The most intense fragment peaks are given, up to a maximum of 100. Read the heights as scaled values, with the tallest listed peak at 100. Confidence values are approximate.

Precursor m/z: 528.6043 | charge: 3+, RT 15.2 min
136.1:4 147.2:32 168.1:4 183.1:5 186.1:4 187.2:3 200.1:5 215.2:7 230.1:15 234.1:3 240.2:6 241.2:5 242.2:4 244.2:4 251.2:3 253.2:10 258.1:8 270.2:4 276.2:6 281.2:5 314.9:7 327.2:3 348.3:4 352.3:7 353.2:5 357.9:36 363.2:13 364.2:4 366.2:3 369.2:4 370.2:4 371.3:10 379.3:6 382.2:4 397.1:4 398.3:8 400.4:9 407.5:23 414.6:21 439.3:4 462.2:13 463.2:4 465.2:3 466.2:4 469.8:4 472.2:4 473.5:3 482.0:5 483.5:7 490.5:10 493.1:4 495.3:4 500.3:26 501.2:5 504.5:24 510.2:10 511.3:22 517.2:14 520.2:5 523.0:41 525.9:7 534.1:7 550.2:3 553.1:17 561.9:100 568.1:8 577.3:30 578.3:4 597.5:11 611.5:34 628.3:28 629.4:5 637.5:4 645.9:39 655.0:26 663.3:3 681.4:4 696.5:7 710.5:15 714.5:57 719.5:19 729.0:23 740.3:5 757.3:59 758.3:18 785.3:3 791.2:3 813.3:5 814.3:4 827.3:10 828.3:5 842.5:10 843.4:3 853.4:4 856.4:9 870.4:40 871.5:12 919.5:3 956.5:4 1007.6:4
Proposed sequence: RLTEQELHDVSEK
Confidence in the match: 0.99
Modifications: none
Mass error: -2.5 ppm
Intensity explained: 61%
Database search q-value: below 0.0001
Protein: Centrosomal protein of 95 kDa (CEP95, Q96GE4)
Position in protein: 362-374
Taxon: Homo sapiens
Precursor neutral mass: 1582.791 Da
Residues whose order the peaks leave open: none
Explained peaks:
147.2  y1
253.2  b2-NH3
258.1  y2-H2O
270.2  b2
276.2  y2
357.9  y6²⁺
363.2  y3
364.2  y3 M+1
371.3  b3
414.6  y7²⁺
462.2  y4
463.2  y4 M+1
500.3  b4
501.2  b4 M+1
504.5  b8²⁺
561.9  b9²⁺
577.3  y5
578.3  y5 M+1
611.5  b10²⁺
628.3  b5
629.4  b5 M+1
645.9  b11-H2O²⁺
655.0  b11²⁺
710.5  b12-H2O²⁺
714.5  y12²⁺
719.5  b12²⁺
757.3  b6
758.3  b6 M+1
827.3  y7
828.3  y7 M+1
870.4  b7
871.5  b7 M+1
956.5  y8
1007.6  b8

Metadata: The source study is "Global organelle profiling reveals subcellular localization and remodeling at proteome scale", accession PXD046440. Organisms in this study: Homo sapiens and Human coronavirus OC43. The study maps the subcellular location of human proteins by immuno-capture of organelles and subcellular structures from HEK293 cells carrying CRISPR-introduced endogenous tags, followed by mass spectrometry. It also profiles how protein localization changes after infection with coronavirus OC43. A centrifugation-based nuclear/organelle/cytosol fractionation complements the immunoprecipitations. Recorded for this sample: strain: HEK293; material: cells. Peptides were produced with trypsin as the protease. The spectra come from Orbitrap Fusion Lumos, and fragmentation was by HCD. MS2 resolution: low (0.5 m/z tolerance).